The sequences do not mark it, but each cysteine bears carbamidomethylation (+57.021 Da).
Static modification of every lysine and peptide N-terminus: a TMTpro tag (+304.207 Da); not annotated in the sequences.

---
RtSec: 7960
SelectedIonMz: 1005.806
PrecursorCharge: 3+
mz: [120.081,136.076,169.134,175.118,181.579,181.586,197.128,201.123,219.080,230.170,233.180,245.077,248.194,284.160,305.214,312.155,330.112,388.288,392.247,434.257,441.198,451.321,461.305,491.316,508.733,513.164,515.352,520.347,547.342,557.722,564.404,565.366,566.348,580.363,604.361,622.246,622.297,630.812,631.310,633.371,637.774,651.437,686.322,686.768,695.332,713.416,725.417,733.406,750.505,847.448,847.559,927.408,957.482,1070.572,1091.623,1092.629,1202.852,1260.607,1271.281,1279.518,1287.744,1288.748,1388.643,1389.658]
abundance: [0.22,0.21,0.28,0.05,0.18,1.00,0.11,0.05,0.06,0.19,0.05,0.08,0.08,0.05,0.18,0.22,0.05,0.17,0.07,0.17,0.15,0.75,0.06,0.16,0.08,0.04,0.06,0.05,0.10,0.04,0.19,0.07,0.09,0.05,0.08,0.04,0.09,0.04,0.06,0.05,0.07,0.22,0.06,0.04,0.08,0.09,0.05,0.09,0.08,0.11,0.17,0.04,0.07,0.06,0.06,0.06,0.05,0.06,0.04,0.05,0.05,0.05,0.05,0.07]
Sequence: ELGENLS[Phospho]DDELQAM[Oxidation]IDEFDK
Estimated confidence: almost certain, 99%
Molecular formula: C113[13C]14H202N25[15N]4O50PS | Share of listed intensity explained: 28% | Backbone bonds with an ion: 10 of 19
What each peak is:
120.081  Imm-F
305.214  tag ion
434.257  b1
451.321  y1
547.342  b2
566.348  y2
604.361  b3
713.416  y3
733.406  b4
847.448  b5
957.482  y5
1070.572  y6
1388.643  b10-H3PO4
1389.658  b10-H3PO4 M+1

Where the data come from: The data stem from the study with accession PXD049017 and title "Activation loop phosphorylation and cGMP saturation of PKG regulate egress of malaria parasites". The sample was taken from Plasmodium falciparum 3D7. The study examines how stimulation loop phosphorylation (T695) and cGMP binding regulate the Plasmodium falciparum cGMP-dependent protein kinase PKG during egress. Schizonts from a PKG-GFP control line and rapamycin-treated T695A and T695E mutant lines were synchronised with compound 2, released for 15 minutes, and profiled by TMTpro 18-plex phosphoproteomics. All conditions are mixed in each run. The proteins had been digested by trypsin. The peptide ions were fragmented by HCD; the mass spectrometer was Orbitrap Eclipse.